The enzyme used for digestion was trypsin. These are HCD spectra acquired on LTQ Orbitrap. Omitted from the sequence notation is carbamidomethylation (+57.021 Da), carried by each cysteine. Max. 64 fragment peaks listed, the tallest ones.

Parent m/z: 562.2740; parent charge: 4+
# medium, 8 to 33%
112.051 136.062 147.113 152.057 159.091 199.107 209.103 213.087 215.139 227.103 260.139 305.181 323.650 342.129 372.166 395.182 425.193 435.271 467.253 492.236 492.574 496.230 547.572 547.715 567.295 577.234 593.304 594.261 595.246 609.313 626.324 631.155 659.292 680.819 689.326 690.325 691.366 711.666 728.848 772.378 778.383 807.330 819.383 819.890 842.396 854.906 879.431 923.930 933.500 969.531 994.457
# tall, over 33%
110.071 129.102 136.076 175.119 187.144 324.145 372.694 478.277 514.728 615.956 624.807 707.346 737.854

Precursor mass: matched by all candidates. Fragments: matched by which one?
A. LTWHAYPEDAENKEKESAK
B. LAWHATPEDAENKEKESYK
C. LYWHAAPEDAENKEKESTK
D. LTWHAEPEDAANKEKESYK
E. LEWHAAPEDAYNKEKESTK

Candidate A: LTWHAYPEDAENKEKESAK. The b and y ions that match come to 17 for A, 3 for B, 2 for C, 8 for D and 2 for E.

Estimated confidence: confident, 99%
Explained peaks: 110.071: Imm-H; 129.102: y1-H2O; 136.076: Imm-Y; 147.113: y1; 159.091: Imm-W; 187.144: a2; 199.107: internal PE-CO; 209.103: y4-NH3++; 215.139: b2; 227.103: internal PE; 305.181: y3; 324.145: internal WH; 342.129: internal PED; 372.166: internal HAY; 395.182: internal WHA; 425.193: internal TWH; 467.253: y8++; 492.236: y13+++; 492.574: y13+++ iso1; 496.230: internal TWHA; 567.295: y10++; 609.313: b5; 615.956: y16+++; 624.807: y11++; 680.819: y12-NH3++; 689.326: y12++; 691.366: y6; 711.666: y18+++; 728.848: y13-H2O++; 737.854: y13++; 772.378: b6; 819.383: y14++; 819.890: y14++ iso1; 854.906: y15++; 933.500: y8
Likely co-fragmented peptide: HTGPNSPDTANDGFVR (3+), giving 175.119: y1; 478.277: y4; 593.304: y5; 594.261: b6; 707.346: y6; 778.383: y7; 879.431: y8; 994.457: y9